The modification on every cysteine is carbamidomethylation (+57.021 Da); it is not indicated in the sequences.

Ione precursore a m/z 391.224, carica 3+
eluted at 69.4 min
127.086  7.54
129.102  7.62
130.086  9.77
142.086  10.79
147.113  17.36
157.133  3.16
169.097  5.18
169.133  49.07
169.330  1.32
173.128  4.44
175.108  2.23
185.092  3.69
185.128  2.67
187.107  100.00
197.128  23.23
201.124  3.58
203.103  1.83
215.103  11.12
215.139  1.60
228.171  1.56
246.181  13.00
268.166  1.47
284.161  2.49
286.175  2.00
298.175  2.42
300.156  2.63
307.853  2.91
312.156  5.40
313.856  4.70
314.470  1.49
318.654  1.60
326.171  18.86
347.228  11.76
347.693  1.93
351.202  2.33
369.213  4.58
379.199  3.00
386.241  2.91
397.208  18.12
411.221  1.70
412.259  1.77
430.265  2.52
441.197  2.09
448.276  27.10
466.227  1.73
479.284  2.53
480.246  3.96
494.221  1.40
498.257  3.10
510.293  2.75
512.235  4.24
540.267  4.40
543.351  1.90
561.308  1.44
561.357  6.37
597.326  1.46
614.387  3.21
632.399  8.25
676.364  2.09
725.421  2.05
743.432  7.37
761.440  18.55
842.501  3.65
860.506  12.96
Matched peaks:
147.113: y1 +K
246.181: y2 +V
347.228: y3 +T
448.276: y4 +T
561.357: y5 +L
632.399: y6 +A
761.440: y7 +E
860.506: y8 +V
479.284: y9^2 +P
215.103: b2 +DV
312.156: b3 +P
411.221: b4 +V
540.267: b5 +E
129.102: y1-H2O
130.086: y1-NH3
228.171: y2-H2O
430.265: y4-H2O
543.351: y5-H2O
614.387: y6-H2O
743.432: y7-H2O
842.501: y8-H2O
187.107: a2
284.161: a3
157.133: int. AL-CO
169.133: int. VP-CO
173.128: int. TV-CO
175.108: int. TT-CO
185.092: int. TT-H2O
185.128: int. AL
197.128: int. VP
201.124: int. TV
203.103: int. TT
215.139: int. LT
268.166: int. ALT-H2O
286.175: int. ALT
300.156: int. VEA
326.171: int. PVE
397.208: int. PVEA
510.293: int. PVEAL
Leading candidate: DVPVEALTTVK (99%)
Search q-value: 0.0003; Precursor neutral mass: 1170.650 Da

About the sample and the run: enzyme=trypsin. Mass spectrometer: Orbitrap Exploris 480. Fragmentation method: HCD.